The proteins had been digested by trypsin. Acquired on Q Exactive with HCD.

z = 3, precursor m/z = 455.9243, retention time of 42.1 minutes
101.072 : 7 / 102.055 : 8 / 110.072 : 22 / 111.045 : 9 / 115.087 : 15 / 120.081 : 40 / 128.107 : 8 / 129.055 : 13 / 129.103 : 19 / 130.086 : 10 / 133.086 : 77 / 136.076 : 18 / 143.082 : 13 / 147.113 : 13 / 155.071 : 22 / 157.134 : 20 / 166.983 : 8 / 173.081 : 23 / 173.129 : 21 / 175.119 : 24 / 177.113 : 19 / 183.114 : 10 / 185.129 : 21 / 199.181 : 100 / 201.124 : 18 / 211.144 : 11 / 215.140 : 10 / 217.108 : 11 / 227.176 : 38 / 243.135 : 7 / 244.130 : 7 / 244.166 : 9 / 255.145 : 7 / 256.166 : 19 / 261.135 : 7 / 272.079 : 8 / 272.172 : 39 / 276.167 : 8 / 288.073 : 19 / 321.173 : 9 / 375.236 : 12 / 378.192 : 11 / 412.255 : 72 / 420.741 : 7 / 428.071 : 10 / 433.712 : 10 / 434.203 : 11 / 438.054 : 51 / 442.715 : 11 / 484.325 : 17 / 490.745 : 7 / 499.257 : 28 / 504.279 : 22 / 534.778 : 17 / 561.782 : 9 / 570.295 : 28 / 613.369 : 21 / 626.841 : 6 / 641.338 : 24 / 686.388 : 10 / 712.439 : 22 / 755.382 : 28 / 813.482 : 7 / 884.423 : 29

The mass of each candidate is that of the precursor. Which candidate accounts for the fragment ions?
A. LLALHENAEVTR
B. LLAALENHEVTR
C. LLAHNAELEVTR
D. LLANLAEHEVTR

Answer B: LLAALENHEVTR.

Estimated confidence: high
Ions assigned: {"immonium E": 102.06, "immonium H": 110.07, "y1": 175.12, "a2": 199.18, "b2": 227.18, "y4-NH3 2+": 244.13, "internal LAA": 256.17, "y2": 276.17, "y5 2+": 321.17, "y3": 375.24, "y6 2+": 378.19, "y7-H2O 2+": 433.71, "y7-NH3 2+": 434.20, "y7 2+": 442.72, "y8-NH3 2+": 490.75, "y8 2+": 499.26, "y4": 504.28, "y9 2+": 534.78, "y10-NH3 2+": 561.78, "y10 2+": 570.30, "y11 2+": 626.84, "y5": 641.34, "y6": 755.38, "y7": 884.42}